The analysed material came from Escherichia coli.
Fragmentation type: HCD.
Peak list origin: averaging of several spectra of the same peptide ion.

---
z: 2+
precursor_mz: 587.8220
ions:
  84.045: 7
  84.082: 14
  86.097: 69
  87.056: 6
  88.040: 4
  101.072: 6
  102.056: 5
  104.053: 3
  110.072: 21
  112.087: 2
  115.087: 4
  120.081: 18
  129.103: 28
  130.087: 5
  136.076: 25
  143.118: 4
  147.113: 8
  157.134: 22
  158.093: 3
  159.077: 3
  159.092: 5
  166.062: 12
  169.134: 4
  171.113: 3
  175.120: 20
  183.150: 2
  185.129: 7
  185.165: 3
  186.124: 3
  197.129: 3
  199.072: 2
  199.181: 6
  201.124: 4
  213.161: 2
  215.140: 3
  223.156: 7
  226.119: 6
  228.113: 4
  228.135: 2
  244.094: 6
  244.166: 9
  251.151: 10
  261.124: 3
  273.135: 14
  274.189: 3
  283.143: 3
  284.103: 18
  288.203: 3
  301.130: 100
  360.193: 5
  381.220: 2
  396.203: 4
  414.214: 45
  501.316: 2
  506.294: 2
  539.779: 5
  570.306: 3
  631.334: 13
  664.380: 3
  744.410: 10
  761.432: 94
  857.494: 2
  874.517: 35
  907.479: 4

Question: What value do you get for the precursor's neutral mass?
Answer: From (m/z − 1.00728) × 2 we get 1173.629 Da.

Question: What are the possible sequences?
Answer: YHLPYVLNR - high, 99%

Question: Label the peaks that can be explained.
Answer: imm(L/I) = 86.097 | imm(N) = 87.056 | imm(H) = 110.072 | imm(R-NH3) = 112.087 | imm(Y) = 136.076 | y1-NH3 = 158.093 | y1 = 175.120 | internal VL-CO = 185.165 | internal VL = 213.161 | internal HL-CO = 223.156 | internal LN = 228.135 | internal HL = 251.151 | internal PY = 261.124 | a2 = 273.135 | b2 = 301.130 | internal PYV = 360.193 | y6++ = 381.220 | b3-H2O = 396.203 | b3 = 414.214 | y4 = 501.316 | y8++ = 506.294 | y5 = 664.380 | y6-NH3 = 744.410 | y6 = 761.432 | y7-NH3 = 857.494 | y7 = 874.517

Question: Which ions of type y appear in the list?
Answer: y1, y4, y5, y6, y7 and y8.